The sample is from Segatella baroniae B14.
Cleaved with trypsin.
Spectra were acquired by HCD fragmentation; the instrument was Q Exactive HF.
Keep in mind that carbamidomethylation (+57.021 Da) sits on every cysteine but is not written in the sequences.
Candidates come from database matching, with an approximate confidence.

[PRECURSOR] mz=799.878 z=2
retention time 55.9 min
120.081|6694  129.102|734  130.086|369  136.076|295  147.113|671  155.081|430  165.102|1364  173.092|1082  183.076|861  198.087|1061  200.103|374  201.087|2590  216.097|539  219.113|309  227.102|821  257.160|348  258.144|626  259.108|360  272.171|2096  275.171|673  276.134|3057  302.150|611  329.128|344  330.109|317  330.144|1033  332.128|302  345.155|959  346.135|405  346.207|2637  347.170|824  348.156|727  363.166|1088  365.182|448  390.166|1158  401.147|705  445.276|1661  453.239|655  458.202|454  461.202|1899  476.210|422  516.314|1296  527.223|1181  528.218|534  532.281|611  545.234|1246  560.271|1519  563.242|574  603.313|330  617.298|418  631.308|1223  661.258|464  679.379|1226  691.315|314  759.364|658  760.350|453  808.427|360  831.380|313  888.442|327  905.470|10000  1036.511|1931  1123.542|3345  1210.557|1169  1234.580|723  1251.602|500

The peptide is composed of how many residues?
14 residues long.

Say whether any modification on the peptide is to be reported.
No.

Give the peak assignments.
y8 at 905.470, Imm-F at 120.081, y10 at 1123.542, internal-FQ at 276.134, y3 at 346.207, b2 at 201.087, y9 at 1036.511, internal-PEYA at 461.202, y4 at 445.276, internal-PEYAV at 560.271, y5 at 516.314, b5-H2O at 545.234, y6 at 679.379, internal-PEYAVA at 631.308, internal-PEY at 390.166, internal-FQS at 363.166, a2 at 173.092, internal-QS-H2O at 198.087, b3-H2O at 330.144, internal-FQS-H2O at 345.155, b2-H2O at 183.076, internal-AFQ at 347.170, internal-PE at 227.102, y1-H2O at 129.102, b3 at 348.156, y11-NH3 at 1234.580, y2 at 275.171, y1 at 147.113, y8^2 at 453.239, y2-NH3 at 258.144, b5 at 563.242, internal-QS at 216.097, y11 at 1251.602, b4-H2O at 458.202, b4 at 476.210, y11-H2O^2 at 617.298, internal-AQ at 200.103, y1-NH3 at 130.086, y2-H2O at 257.160, y8-NH3 at 888.442, internal-AF at 219.113, Imm-Y at 136.076

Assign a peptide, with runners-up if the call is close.
EAFQSMPEYAVAQK
ID confidence: very strong, 99%

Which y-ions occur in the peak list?
y1, y2, y3, y4, y5, y6, y8, y9, y10 and y11.

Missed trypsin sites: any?
No missed cleavages.

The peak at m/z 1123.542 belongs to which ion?
The identity of the m/z 1123.542 peak is y10: the last 10 residues (SMPEYAVAQK), charge 1+.